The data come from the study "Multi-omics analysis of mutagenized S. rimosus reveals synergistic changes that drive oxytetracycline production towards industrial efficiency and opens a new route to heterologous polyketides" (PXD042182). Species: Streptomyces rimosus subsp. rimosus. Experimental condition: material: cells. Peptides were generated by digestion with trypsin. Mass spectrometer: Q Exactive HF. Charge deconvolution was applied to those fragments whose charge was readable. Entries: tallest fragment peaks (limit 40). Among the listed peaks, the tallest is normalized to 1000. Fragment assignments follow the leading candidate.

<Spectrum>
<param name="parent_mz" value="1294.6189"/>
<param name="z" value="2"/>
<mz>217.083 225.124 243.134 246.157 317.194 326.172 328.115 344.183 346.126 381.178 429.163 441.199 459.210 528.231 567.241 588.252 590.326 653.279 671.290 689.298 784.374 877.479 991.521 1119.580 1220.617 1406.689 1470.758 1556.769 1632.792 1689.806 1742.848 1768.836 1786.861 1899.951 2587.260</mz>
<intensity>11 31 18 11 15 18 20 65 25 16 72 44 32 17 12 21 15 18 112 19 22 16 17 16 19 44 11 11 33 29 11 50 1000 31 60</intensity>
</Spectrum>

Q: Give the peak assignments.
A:
217.08: int TD
225.12: b2-H2O
243.13: b2
246.16: y2
317.19: y3
326.17: b3-H2O
328.12: int TDE-H2O
344.18: b3
346.13: int TDE
381.18: int PGPE
441.20: b4-H2O
459.21: b4
567.24: int PGPEGE
588.25: b5
590.33: y6
671.29: b6-H2O
689.30: b6
784.37: b7-H2O
877.48: y9
991.52: y10
1119.58: y11
1220.62: y12
1406.69: y14
1632.79: y16
1689.81: y17
1768.84: y18-H2O
1786.86: y18
1899.95: y19

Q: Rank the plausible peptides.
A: [+42.0106]-TVTDETIPGPEGETQNSSLTTAAAR - 0.99

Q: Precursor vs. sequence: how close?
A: Taking 1294.6197 as the calculated m/z, the error equals -0.7 ppm.

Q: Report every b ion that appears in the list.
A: b2, b3, b4, b5 and b6.